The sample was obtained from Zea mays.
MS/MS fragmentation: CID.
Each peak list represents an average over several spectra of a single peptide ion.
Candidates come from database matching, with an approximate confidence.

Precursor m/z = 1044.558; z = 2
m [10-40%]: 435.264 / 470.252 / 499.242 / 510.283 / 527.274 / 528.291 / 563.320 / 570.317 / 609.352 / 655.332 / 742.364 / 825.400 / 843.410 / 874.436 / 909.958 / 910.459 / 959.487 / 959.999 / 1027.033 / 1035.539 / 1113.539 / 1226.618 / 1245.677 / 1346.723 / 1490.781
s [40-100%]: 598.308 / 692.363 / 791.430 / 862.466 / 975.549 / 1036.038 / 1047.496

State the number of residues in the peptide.
Peptide length = 21 residues.

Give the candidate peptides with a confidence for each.
VAVAEGAGSTGNVLAVEQFIR
Posterior probability: 99%

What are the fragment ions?
435.26 y3, 470.25 b5, 527.27 b6, 563.32 y4, 570.32 a7, 598.31 b7, 655.33 b8, 692.36 y5, 742.36 b9, 791.43 y6, 825.40 b10-18, 843.41 b10, 862.47 y7, 874.44 y17(2+), 909.96 y18(2+), 910.46 y18(2+) M+1, 959.49 y19(2+), 960.00 y19(2+) M+1, 975.55 y8, 1035.54 parent-18(2+), 1036.04 parent-17(2+), 1113.54 b13, 1226.62 b14, 1245.68 y11, 1346.72 y12, 1490.78 y14

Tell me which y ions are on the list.
y3, y4, y5, y6, y7, y8, y11, y12, y14, y17, y18 and y19.

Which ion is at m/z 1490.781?
The ion observed at m/z 1490.781 is y14. It represents the last 14 residues (GSTGNVLAVEQFIR), charge 1+.